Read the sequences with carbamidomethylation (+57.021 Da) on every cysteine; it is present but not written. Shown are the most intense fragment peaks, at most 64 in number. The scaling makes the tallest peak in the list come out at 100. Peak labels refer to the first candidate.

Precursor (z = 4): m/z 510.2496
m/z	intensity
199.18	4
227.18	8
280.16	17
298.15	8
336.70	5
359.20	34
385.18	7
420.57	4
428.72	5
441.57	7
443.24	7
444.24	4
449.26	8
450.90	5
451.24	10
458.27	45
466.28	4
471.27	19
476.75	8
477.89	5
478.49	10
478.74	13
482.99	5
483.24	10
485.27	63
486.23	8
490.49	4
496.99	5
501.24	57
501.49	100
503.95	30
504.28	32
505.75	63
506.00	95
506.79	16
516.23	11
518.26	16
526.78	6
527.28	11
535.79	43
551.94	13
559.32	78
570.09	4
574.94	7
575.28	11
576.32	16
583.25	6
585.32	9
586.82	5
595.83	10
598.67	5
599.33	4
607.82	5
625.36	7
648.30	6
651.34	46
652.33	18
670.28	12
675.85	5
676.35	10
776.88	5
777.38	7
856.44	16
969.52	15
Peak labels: prec-NH3++++ 506.00; prec-H2O++++ 505.75; b14+++ 518.26; b15+++ 551.94; y7-H2O 670.28; b11++ 595.83; y3 298.15; y5 486.23; b14++ iso1 777.38; y4 385.18; y6-H2O 583.25; b14++ 776.88; b12+++ 450.90; b12++ 675.85
Leading candidate: VGIKGKDFVM(+15.99)VCSDTSAAH - 0.55; or something else - 0.45

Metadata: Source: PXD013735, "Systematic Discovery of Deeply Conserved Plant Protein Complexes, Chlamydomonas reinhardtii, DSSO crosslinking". Sample organism: Chlamydomonas reinhardtii. Native lysate fractionated on BioSep SEC-s-4000; fractions crosslinked with 0.5 mM DSSO for 1 h, ultrafiltered, reduced/alkylated, digested with trypsin or chymotrypsin, C18 desalted; Orbitrap Fusion Lumos, 135 min data-dependent MS2 (CID) and MS3 (HCD) crosslink method. Protein cleavage by chymotrypsin. Acquisition: CID on Orbitrap Fusion Lumos.